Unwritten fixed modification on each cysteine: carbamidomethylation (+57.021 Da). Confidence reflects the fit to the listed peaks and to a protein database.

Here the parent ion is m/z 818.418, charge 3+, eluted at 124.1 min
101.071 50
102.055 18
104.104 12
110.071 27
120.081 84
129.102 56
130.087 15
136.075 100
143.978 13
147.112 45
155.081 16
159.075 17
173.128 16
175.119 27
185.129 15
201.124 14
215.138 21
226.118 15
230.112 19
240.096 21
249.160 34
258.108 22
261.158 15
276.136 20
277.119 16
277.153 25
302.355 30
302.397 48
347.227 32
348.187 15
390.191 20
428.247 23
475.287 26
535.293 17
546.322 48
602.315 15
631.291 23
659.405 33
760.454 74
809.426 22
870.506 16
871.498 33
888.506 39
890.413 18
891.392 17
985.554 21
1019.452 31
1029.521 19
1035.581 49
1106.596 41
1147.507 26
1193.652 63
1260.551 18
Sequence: KDALSSCQEQLSAFQTLAQSLK, almost certain, 99%
Molecular formula: C104H173N29O37S; Calculated monoisotopic mass: 2452.2268 Da; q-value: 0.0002; Taxon: Mus musculus; Neutral mass: 2452.232 Da; Order not fixed by the main ion series: K1-L4, C7-Q8, S20-L21
Fragment annotation:
147.11,y1
347.23,y3
475.29,y4
546.32,y5
659.41,y6
760.45,y7
888.51,y8
1035.58,y9
1106.60,y10
1193.65,y11
428.25,b4
602.32,b6
890.41,b8
1019.45,b9
1147.51,b10
129.10,y1-18
130.09,y1-17
870.51,y8-18
871.50,y8-17
226.12,b2-18
159.08,int(SA)
173.13,int(LS-28)
185.13,int(AL)
201.12,int(LS)
215.14,int(TL)
230.11,int(QT)
240.10,int(QE-18)
258.11,int(QE)
276.14,int(FQ)
101.07,imm. Q
102.06,imm. E
120.08,imm. F

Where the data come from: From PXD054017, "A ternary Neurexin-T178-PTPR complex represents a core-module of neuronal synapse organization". Species in the dataset: Mus musculus and Rattus norvegicus. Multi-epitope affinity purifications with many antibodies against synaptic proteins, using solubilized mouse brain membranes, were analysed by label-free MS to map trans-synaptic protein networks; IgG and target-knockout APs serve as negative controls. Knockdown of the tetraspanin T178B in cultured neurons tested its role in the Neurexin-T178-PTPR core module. Experimental condition: material: brain membrane fraction; treatment: none (input membranes); method: Q Exactive HF-X, HCD top25. Digestion enzyme: trypsin. Which fragmentation method? HCD.